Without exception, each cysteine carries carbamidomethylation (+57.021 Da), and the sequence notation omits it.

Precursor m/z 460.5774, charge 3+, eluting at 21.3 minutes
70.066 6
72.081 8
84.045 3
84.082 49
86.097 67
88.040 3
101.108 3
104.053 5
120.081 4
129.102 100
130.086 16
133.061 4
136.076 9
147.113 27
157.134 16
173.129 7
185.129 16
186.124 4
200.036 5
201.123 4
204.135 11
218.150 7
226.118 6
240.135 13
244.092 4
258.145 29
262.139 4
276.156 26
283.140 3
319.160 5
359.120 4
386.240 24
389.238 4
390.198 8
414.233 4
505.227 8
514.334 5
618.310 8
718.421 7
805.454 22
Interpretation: LKDQDYGKIDGK
Confidence in the match: very likely
Next best: none
PTMs: none
Molecular formula: C60H98N16O21
Error: +0.8 ppm
Explained intensity: 54%
Bond coverage: 3 of 11
Precursor neutral mass: 1378.710 Da
Order taken from the database: L1-I9
What each peak is:
y1-H2O 129.102
imm. L/I 86.097
imm. K-NH3 84.082
y1 147.113
y1-NH3 130.086
y2 204.135
imm. Y 136.076
y3 319.160
y4-H2O 414.233
y2-H2O 186.124
int. DQD 359.120
imm. K 101.108
imm. Q-NH3 84.045
imm. D 88.040

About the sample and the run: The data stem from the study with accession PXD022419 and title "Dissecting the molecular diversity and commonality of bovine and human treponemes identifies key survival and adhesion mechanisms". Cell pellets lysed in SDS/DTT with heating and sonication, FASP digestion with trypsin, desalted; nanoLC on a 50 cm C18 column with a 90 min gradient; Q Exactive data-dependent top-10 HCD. The sample: organism: Treponema phagedenis; material: cell pellet. Proteins were cut into peptides with trypsin. The mass spectrometer used for acquisition was Q Exactive.